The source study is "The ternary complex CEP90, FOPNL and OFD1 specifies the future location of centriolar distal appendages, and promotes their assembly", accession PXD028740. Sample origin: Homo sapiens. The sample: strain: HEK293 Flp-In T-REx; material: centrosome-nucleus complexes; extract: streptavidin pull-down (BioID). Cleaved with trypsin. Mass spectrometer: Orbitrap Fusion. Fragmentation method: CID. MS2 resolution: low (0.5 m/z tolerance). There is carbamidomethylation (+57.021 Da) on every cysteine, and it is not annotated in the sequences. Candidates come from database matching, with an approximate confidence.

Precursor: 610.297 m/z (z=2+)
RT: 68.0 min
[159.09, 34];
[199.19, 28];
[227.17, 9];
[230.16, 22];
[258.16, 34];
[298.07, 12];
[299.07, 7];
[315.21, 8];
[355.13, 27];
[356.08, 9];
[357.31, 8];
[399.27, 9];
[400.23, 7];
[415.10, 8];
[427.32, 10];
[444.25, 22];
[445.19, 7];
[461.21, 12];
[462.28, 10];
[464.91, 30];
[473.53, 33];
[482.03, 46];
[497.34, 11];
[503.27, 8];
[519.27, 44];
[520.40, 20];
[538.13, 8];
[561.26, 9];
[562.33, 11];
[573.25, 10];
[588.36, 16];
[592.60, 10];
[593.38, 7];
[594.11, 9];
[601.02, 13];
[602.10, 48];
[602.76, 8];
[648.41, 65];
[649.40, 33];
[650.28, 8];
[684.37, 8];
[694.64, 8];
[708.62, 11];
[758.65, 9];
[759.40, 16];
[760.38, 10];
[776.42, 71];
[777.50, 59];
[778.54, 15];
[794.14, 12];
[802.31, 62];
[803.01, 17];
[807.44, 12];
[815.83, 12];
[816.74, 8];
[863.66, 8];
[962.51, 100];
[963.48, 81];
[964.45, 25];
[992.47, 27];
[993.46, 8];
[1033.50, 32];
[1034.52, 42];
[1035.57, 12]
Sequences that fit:
  WAWQEGSVTR (confidence 99%)
Theoretical neutral mass: 1218.5782 Da; Intensity explained: 38%; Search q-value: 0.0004; Protein: Transducin beta-like protein 3 (TBL3, Q12788); Residues: 93-102; Order taken from the database: S7-R10
Peak labels: 962.51: y8, 776.42: y7, 648.41: y6, 482.03: y8++, 519.27: y5, 258.16: b2, 649.40: y6 13C, 1033.50: y9, 230.16: a2, 444.25: b3, 520.40: y5 13C, 759.40: y7-NH3, 462.28: y4, 760.38: y7-NH3 13C, 684.37: b5-NH3